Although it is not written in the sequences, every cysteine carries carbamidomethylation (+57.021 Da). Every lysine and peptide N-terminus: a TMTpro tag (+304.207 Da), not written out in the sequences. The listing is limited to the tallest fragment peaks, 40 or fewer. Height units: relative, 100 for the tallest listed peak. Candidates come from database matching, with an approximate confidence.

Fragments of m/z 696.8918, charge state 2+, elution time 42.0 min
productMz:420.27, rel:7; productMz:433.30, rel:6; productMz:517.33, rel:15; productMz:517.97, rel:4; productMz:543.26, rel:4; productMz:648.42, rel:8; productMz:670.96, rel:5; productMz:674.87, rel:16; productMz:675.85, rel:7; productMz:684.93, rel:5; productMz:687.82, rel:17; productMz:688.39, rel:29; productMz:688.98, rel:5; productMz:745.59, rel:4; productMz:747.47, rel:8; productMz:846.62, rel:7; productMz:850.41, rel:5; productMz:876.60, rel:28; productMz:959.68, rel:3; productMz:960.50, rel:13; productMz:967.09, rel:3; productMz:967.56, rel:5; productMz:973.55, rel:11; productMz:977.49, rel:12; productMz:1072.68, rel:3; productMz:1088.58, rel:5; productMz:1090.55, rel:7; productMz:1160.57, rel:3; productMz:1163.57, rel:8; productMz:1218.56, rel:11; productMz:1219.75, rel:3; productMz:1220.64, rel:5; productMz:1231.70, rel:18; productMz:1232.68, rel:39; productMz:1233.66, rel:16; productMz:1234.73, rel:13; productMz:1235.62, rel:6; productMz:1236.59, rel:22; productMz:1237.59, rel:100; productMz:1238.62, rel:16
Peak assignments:
b1: 433.30
y4: 517.33
b3: 648.42
p-H2O²⁺: 687.82
y6: 745.59
b4: 747.47
y7: 846.62
b5: 876.60
y8: 960.50
b6: 977.49
b7-H2O: 1072.68
b7: 1090.55
b8: 1218.56
b8 M+1: 1219.75
Putative IDs:
  QNTVETLQR 99%
Elemental formula: C52[13C]7H102N16[15N]2O20
Calculated mass: 1391.7693 Da
Error: -0.2 ppm
Bonds covered: 8 of 8
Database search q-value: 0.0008
Source protein: Spectrin beta chain, non-erythrocytic 1 (Sptbn1, Q62261)
Species: Mus musculus
Order taken from the database: none

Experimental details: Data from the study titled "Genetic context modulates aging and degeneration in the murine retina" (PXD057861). Sample species: Mus musculus. Recorded for this sample: material: retina; mixed conditions: nine mouse strains at 4, 12 and 18 months, both sexes, plus pooled carrier channel. Cleaved with trypsin. Setup: Orbitrap Eclipse, CID. Fragment masses are of low resolution, good to about 0.5 m/z.